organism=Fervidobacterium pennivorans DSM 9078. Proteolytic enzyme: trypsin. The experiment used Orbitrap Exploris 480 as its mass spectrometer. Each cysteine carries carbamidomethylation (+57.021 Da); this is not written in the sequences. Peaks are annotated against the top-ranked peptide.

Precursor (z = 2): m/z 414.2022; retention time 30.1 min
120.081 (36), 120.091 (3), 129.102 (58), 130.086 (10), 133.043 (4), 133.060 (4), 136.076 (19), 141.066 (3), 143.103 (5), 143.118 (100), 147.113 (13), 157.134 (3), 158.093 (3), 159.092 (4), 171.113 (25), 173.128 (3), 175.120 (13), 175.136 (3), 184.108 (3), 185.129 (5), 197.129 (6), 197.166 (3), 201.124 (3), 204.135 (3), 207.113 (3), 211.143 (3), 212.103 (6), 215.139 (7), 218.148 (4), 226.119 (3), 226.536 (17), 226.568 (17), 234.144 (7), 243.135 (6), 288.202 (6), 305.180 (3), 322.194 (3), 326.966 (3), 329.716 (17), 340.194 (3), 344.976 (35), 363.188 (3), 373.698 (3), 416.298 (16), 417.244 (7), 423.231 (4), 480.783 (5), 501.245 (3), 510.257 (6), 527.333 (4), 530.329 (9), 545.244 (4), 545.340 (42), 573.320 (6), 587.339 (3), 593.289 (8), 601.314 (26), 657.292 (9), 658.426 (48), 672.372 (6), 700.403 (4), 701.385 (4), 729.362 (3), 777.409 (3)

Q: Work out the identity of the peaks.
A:
147.113  y(1) +K
234.144  y(2) +S
363.188  y(3) +E
510.257  y(4) +F
657.292  y(5) +M[Oxidation]
171.113  b(2) +GL
129.102  y(1)-H2O
130.086  y(1)-NH3
593.289  y(5)-CH4SO
143.118  a(2)
120.081  imm F

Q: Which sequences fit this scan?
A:
#1 GLM[Oxidation]FESK (confidence 99%)

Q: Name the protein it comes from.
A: Aminomethyltransferase (gcvT, H9UCE8), residues 375 to 381.